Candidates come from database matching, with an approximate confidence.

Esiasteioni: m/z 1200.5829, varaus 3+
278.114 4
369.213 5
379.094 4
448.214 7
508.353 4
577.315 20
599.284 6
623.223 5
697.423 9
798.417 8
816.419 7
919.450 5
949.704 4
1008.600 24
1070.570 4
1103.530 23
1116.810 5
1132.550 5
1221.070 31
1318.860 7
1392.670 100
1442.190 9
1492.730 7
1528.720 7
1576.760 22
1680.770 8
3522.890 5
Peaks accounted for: 1392.670 y24²⁺, 1221.070 y21²⁺, 1103.530 y9, 1576.760 y28²⁺, 577.315 y4, 1442.190 y25²⁺, 798.417 b8-H2O, 448.214 b4, 816.419 b8, 1492.730 y26²⁺, 599.284 b6-NH3, 369.213 internal PATV, 919.450 y7, 278.114 internal YN
Proposed peptide: IGYNPATVPFVPISGWHGDN(deam)MLEPSPNMPWFK
Assignment confidence: 70%
Next best: other (30%)
Neutral mass: 3598.727 Da

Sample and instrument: The biological material was derived from Mus musculus. Sample details: material: brain. The protease here was trypsin. MS used: Q Exactive.